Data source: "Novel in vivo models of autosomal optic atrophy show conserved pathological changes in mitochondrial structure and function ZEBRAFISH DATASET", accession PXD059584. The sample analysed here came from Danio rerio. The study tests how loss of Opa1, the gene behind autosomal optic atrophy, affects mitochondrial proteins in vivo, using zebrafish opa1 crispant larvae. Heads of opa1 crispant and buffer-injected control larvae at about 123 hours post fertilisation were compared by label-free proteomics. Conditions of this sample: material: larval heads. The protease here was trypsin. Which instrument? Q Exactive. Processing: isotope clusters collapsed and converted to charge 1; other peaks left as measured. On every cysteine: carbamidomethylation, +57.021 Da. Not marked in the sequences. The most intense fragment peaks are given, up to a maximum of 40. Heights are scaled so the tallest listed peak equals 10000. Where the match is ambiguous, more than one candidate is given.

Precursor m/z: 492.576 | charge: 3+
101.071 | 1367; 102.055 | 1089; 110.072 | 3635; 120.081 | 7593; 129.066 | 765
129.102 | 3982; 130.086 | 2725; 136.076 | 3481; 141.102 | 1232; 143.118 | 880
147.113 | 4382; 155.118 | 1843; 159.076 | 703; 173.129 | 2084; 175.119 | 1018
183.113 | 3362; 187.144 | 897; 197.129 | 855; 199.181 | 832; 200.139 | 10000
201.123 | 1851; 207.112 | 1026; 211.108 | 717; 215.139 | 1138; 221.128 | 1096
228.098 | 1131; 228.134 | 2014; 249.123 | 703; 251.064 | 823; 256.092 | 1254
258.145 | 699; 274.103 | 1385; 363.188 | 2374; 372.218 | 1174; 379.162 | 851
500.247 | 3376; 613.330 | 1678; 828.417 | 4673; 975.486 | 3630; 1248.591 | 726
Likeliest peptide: NLDGTFSQIHSEK (high)
Chemical formula: C63H98N18O23
Calculated monoisotopic mass: 1474.7052 Da
Explained intensity: 70%
Bond coverage: 7 of 12
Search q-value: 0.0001
Taxon: Danio rerio
Neutral mass: 1474.706 Da
Order taken from the database: N1-L2, D3-T5, S7-Q8, S11-E12
Labelled peaks:
Q immonium: 101.071
E immonium: 102.055
H immonium: 110.072
F immonium: 120.081
y1-H2O: 129.102
y1-NH3: 130.086
y1: 147.113
internal-GT: 159.076
a2: 200.139
b2-NH3: 211.108
internal-TF-CO: 221.128
b2: 228.134
internal-TF: 249.123
internal-DGT-H2O: 256.092
y2-H2O: 258.145
internal-DGT: 274.103
y3: 363.188
y4: 500.247
y5: 613.330
y7: 828.417
y8: 975.486
y11: 1248.591